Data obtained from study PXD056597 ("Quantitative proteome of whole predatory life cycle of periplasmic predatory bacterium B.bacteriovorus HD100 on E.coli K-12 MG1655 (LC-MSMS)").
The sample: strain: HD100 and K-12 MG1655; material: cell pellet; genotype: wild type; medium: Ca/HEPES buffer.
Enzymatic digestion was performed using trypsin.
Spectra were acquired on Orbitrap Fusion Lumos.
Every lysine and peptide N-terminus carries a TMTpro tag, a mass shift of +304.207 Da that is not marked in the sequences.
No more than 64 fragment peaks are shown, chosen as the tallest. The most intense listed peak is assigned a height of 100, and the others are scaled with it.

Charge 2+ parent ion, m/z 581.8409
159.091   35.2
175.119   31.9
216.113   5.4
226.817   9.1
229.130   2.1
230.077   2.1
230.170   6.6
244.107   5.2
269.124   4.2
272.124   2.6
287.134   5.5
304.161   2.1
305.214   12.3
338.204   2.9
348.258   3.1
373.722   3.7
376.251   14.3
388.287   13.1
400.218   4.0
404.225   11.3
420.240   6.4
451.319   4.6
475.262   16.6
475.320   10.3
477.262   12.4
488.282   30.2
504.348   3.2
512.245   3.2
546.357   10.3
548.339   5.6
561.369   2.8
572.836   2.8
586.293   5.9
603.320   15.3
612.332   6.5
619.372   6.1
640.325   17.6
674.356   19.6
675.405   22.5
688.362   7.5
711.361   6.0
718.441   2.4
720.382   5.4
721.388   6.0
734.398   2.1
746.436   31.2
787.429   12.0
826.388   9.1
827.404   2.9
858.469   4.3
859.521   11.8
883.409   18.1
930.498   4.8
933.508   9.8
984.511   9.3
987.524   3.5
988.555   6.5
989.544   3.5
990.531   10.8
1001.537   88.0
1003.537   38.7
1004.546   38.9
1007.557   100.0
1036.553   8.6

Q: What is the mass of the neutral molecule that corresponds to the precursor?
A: 1161.667 Da, from (m/z − 1.00728) × 2.

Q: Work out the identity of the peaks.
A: 175.119 (y1), 304.161 (y2), 488.282 (y4), 688.362 (y6), 787.429 (y7), 376.251 (b1), 475.320 (b2), 546.357 (b3), 675.405 (b4), 746.436 (b5), 859.521 (b6), 988.555 (b7), 287.134 (y2-NH3), 400.218 (y3-NH3), 348.258 (a1), 718.441 (a5), 572.836 (prec-H2O^2), 272.124 (internal AEA), 305.214 (whole tag)

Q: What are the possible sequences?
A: AVAEALER (high)
Likely also present: DGYADGWAQAGTAR, charge 3, m/z 581.62; its peaks: 404.225 (y4), 475.262 (y5), 477.262 (b2), 603.320 (y6), 640.325 (b3), 674.356 (y7), 711.361 (b4), 826.388 (b5), 883.409 (b6)